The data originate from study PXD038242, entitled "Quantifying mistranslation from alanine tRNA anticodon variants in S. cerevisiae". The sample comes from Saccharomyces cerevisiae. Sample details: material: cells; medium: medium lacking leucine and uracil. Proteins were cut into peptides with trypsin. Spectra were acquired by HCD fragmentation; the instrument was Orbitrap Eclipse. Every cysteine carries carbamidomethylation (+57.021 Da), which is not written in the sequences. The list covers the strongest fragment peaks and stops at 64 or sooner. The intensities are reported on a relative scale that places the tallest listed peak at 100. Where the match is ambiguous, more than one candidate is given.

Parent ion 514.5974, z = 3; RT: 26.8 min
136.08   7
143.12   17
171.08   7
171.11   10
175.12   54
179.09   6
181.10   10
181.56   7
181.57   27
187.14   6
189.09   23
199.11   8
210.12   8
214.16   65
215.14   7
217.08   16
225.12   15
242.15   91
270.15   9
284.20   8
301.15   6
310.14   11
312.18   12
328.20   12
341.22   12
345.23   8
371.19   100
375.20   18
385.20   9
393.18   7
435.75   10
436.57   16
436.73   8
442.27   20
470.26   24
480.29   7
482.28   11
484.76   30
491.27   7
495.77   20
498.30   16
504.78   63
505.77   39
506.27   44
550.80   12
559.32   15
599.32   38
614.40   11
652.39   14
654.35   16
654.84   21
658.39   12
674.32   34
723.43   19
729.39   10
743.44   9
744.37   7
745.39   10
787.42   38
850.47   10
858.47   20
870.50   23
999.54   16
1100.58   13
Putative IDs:
1. SEQPTEFAK(ac)K(ac)HR 90%
Calculated mass: 1540.7634 Da; Precursor error: +4.5 ppm; Cleavages seen: 10 of 11; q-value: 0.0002; Source protein: Protein NNF2 (NNF2, P53253)
Explained peaks: y1 at 175.12 | y9²⁺ at 599.32 | a2 at 189.09 | y6 at 870.50 | y10-NH3²⁺ at 654.84 | y5 at 723.43 | immonium K(ac) at 143.12 | y10-H2O²⁺ at 654.35 | b2 at 217.08 | y7 at 999.54 | internal-FAK(ac)K(ac) at 559.32 | y4 at 652.39 | y8 at 1100.58 | y8²⁺ at 550.80 | y2 at 312.18 | y3 at 482.28 | y6²⁺ at 435.75 | y7-H2O²⁺ at 491.27